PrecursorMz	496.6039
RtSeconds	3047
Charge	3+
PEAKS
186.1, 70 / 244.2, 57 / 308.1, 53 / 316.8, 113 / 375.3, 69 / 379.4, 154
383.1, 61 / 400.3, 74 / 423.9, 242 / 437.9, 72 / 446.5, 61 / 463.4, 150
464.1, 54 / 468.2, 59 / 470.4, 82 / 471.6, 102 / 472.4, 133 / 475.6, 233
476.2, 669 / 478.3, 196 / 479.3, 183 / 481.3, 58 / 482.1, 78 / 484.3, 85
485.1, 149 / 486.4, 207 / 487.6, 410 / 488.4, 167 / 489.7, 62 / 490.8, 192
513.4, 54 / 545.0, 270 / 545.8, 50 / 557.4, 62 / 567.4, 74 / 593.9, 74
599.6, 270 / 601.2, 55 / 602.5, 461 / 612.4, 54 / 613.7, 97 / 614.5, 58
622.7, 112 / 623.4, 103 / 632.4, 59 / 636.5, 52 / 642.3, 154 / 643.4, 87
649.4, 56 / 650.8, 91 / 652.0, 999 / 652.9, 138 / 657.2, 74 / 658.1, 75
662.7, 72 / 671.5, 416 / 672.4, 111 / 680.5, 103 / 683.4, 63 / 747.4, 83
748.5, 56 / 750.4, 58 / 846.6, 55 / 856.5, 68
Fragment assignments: 375.3 y3; 632.4 y5; 316.8 y5 2+; 747.4 y6; 846.6 y7; 423.9 y7 2+; 545.0 y9 2+; 602.5 y10 2+; 652.0 y11 2+; 186.1 b1; 400.3 b3; 513.4 b4; 642.3 b5; 856.5 b7; 557.4 b9 2+; 671.5 b11 2+; 490.8 p-H2O 3+
Hits:
#1 [Carbamidomethyl]-KVDIEVDKEIDK (70%)
#2 K[Carbamidomethyl]VDIEVDKEIDK (15%)

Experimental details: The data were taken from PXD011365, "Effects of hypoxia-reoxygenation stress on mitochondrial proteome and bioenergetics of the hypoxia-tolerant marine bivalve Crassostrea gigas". The sample was sourced from Magallana gigas. The sample: material: gill mitochondria; extract: phosphoprotein-enriched mitochondrial proteins. For digestion, trypsin was used. Fragmentation technique: CID. Low-resolution MS/MS; allow 0.5 m/z on fragment masses.